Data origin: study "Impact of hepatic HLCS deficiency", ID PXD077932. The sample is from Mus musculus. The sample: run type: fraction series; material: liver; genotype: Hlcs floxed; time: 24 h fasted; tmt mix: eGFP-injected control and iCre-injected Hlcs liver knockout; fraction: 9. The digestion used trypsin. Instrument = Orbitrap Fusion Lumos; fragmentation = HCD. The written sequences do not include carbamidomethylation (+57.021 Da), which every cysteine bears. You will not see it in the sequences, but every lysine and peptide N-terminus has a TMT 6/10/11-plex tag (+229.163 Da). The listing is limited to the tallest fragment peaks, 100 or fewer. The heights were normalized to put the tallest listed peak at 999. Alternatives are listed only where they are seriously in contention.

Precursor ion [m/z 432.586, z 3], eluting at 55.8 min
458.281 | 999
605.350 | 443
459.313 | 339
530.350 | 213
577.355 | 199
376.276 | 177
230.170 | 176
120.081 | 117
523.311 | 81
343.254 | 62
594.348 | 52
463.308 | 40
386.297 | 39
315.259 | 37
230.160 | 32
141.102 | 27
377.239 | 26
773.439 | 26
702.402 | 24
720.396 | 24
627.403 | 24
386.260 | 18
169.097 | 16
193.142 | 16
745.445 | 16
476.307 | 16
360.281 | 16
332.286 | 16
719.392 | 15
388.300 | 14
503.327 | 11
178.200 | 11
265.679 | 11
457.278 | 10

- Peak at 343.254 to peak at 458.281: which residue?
  The spacing comes out at 115.027. That corresponds to aspartate (D), residue mass 115.027.

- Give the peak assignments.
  [(376.276, "y(1)"), (523.311, "y(2)"), (594.348, "y(3)"), (343.254, "b(1)"), (458.281, "b(2)"), (605.350, "b(3)"), (702.402, "b(4)"), (773.439, "b(5)"), (459.313, "y(2)-64"), (530.350, "y(3)-64"), (627.403, "y(4)-64"), (315.259, "a(1)"), (577.355, "a(3)"), (745.445, "a(5)"), (141.102, "internal PA-28"), (169.097, "internal PA"), (120.081, "imm(F)"), (230.170, "intact tag")]

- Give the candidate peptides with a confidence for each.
  LDFPAM(ox)K, probability 0.99

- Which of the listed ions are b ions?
  b1, b2, b3, b4 and b5.

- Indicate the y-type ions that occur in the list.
  y1, y2 and y3.

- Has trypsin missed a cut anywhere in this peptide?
  Missed cleavages: none.

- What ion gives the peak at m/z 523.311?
  The m/z 523.311 peak is y(2), meaning the last 2 residues (MK), charge 1+.